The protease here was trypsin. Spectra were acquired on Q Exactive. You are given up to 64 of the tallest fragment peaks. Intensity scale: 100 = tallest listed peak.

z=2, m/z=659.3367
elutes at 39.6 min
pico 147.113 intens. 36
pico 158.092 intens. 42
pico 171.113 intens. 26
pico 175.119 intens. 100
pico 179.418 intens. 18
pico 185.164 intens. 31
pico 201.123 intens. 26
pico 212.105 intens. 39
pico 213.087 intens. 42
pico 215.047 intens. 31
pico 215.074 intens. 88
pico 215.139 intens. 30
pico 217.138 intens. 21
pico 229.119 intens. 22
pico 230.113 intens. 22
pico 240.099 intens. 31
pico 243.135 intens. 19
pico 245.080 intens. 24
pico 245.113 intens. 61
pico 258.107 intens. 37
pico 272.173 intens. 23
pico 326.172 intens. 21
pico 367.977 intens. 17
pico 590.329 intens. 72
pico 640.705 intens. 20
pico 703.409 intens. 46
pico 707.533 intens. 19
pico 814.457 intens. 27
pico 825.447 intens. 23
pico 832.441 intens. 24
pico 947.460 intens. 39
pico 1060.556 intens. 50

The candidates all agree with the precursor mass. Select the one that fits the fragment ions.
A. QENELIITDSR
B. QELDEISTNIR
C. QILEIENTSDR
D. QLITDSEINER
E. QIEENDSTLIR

B, peptide QELDEISTNIR. Matched fragment ions of the b and y series: 3 for A, 6 for B, 1 for C, 1 for D and 1 for E.

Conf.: 99%
Peak identities:
m/z 175.12: y1
m/z 590.33: y5
m/z 703.41: y6
m/z 832.44: y7
m/z 1060.56: y9
m/z 258.11: b2
m/z 158.09: y1-NH3
m/z 814.46: y7-H2O
m/z 240.10: b2-H2O
m/z 230.11: a2